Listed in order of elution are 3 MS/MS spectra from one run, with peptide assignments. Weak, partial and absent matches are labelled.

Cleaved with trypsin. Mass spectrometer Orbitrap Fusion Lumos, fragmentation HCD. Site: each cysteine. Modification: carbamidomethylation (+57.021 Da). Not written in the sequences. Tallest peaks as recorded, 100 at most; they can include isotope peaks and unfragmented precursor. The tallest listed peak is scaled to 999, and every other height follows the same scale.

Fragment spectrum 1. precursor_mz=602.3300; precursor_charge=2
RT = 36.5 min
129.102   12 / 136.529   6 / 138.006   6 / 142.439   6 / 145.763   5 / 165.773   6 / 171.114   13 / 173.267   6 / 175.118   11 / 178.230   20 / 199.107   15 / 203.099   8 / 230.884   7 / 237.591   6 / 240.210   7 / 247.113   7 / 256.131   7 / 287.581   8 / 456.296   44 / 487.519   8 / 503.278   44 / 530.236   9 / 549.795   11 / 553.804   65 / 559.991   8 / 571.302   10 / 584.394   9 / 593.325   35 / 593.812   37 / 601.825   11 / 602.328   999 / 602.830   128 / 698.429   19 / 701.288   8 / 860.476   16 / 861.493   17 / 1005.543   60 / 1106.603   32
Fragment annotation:
- a2, 171.11
- y1, 175.12
- b2, 199.11
- b3, 256.13
- y4, 456.30
- y9^2, 503.28
- y10^2, 553.80
- y5, 584.39
- parent-18^2, 593.33
- parent-17^2, 593.81
- parent^2, 602.33
- parent^2+i, 602.83
- y6, 698.43
- y7, 861.49
- y9, 1005.54
- y10, 1106.60
Assignment: PTGSYNKPALR
Confidence in the match: firm, 99%
Mods: none
Molecular formula: C53H86N16O16
Error: +3.9 ppm
Matched intensity: 89%
Measured neutral mass: 1202.645 Da

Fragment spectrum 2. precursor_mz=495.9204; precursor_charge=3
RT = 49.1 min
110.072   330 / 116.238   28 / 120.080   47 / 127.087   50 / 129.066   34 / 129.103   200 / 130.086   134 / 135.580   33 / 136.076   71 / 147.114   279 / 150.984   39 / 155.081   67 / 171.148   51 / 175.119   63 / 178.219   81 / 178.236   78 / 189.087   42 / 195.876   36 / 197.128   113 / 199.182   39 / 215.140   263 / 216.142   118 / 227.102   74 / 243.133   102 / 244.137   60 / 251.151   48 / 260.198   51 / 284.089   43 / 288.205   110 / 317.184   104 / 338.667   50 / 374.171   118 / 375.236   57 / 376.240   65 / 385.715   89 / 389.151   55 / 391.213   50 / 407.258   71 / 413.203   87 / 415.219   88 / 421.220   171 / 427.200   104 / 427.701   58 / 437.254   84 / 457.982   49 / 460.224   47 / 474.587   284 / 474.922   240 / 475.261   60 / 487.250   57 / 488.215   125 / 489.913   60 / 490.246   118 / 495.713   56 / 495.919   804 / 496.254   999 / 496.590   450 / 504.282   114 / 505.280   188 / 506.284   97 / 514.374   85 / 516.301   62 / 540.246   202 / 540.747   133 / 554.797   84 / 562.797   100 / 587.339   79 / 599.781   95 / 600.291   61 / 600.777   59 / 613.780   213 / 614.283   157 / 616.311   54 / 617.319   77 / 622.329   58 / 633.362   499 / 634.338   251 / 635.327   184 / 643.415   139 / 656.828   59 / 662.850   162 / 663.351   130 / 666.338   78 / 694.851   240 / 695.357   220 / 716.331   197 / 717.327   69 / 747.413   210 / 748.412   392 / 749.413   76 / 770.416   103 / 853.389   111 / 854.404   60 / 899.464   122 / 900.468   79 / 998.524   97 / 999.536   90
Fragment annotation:
- immonium H, 110.07
- immonium F, 120.08
- a2, 127.09
- y1-18, 129.10
- y1-17, 130.09
- y1, 147.11
- b2, 155.08
- y2, 260.20
- y5^2, 317.18
- internal-PEF, 374.17
- y6^2, 385.72
- b4, 389.15
- b8^2, 427.20
- b8^2+i, 427.70
- a5, 460.22
- parent-64^3, 474.59
- parent-64^3+i, 474.92
- b5, 488.22
- parent-18^3, 489.91
- parent-17^3, 490.25
- parent^3, 495.92
- parent^3+i, 496.25
- parent^3+2i, 496.59
- b10^2, 540.25
- b10^2+i, 540.75
- b11^2, 613.78
- b11^2+i, 614.28
- y5, 633.36
- y11-64^2, 634.34
- y12-64^2, 662.85
- y12-64^2+i, 663.35
- y11^2, 666.34
- y12^2, 694.85
- y12^2+i, 695.36
- b7, 716.33
- b7+i, 717.33
- y6, 770.42
- b8, 853.39
- y7, 899.46
- y7+i, 900.47
- y8, 998.52
- y8+i, 999.54
Assignment: PGSM[+15.9949]VVEHPEFLK
Confidence in the match: firm, 99%
Mods: oxidation on M4
Molecular formula: C67H104N16O20S
Error: +4.0 ppm
Matched intensity: 62%
Measured neutral mass: 1484.739 Da

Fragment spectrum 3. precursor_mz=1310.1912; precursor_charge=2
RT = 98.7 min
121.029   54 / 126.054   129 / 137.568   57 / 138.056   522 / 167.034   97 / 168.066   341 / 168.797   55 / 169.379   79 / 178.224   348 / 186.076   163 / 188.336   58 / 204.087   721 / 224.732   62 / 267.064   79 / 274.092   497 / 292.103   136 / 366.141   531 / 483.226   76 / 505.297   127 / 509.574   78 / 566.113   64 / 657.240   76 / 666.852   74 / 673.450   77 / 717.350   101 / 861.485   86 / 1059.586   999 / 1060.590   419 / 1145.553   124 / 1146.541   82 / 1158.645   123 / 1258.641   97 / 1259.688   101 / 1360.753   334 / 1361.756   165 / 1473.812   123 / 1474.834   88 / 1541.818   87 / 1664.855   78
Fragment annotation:
- y5, 505.30
- b6, 717.35
- y8, 861.49
- y10, 1059.59
- y10+i, 1060.59
- b10, 1145.55
- y11, 1158.65
- b11, 1258.64
- y12, 1259.69
- y13, 1360.75
- y13+i, 1361.76
- y14, 1473.81
- b14-18, 1541.82
Assignment: LDM[+15.9949]LDLSNNLLTTVPTGLWTSLGK with an M+1 precursor
Confidence in the match: fair, 80%
Could also be: LDM[+15.9949]LDLSN[+0.9840]NLLTTVPTGLWTSLGK (speculative, 5%)
Measured neutral mass: 2618.368 Da (M+1 peak)